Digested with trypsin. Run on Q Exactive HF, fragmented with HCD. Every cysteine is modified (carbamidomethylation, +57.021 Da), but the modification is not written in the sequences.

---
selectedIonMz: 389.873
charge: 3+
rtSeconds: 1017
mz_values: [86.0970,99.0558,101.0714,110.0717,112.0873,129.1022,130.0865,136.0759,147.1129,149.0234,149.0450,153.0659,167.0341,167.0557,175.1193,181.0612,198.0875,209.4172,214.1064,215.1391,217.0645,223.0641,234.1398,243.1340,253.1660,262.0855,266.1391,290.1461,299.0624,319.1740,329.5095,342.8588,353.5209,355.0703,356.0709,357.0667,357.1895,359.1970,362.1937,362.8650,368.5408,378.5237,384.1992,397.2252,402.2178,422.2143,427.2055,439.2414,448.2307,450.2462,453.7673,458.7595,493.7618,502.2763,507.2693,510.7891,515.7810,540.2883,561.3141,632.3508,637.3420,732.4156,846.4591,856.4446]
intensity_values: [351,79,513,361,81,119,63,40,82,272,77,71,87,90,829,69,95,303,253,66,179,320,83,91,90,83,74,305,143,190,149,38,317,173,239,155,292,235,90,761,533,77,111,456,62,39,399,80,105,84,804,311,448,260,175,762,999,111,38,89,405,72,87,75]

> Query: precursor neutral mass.
The neutral mass is 1166.597 Da, from (m/z − 1.00728) × 3.

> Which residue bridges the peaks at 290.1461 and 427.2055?
The observed gap, 137.0594, agrees with the residue mass of histidine (H), 137.0589.

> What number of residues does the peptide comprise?
Number of residues: 9.

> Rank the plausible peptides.
1. M(ox)NLRPLHDR | 0.98

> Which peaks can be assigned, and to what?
{"86.10": "immonium L/I", "110.07": "immonium H", "112.09": "immonium R-NH3", "175.12": "y1", "198.09": "b2-CH4SO", "214.11": "y3^2", "262.09": "b2", "266.14": "b4^2", "290.15": "y2", "319.17": "y5^2", "368.54": "precursor-CH4SO^3", "384.20": "precursor-NH3^3", "397.23": "y6^2", "427.21": "y3", "453.77": "y7^2", "502.28": "y8-NH3^2", "510.79": "y8^2", "540.29": "y4", "637.34": "y5"}

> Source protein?
Co-chaperonin GroES (groES, Q0KDR8), residues 1 to 9.